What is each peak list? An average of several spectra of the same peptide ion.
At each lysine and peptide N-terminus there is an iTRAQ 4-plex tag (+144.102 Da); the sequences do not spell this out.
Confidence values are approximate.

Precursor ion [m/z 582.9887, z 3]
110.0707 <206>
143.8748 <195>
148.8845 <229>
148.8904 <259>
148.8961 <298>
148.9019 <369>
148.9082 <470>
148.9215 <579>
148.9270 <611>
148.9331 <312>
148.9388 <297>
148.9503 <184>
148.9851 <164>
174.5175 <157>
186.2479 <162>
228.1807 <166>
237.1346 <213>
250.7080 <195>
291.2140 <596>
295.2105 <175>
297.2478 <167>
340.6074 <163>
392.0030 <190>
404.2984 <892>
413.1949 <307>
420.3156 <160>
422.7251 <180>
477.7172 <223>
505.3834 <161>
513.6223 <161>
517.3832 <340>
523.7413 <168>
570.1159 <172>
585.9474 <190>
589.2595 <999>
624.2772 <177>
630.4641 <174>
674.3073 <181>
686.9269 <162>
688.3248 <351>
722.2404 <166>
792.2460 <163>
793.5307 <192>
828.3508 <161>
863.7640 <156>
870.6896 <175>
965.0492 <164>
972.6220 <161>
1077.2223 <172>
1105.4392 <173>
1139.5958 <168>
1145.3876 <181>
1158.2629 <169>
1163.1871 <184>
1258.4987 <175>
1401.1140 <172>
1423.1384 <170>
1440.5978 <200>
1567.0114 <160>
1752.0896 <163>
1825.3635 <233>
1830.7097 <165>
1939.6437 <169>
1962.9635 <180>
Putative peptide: DVDDVHEYLLLK - very high, 99%
Modifications: only the fixed ones
Formula: C74[13C]6H127N17[15N]2O24
Theoretical neutral mass: 1745.9443 Da
Bond coverage: 8 of 11
Order not shown by the fragments: D1-D4
Fragment annotation:
110.0707 immonium H
291.2140 y1
404.2984 y2
413.1949 b6++
477.7172 b7++
517.3832 y3
589.2595 b4
630.4641 y4
688.3248 b5
793.5307 y5

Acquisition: The sample was taken from Plasmodium falciparum. The peptide ions were fragmented by HCD.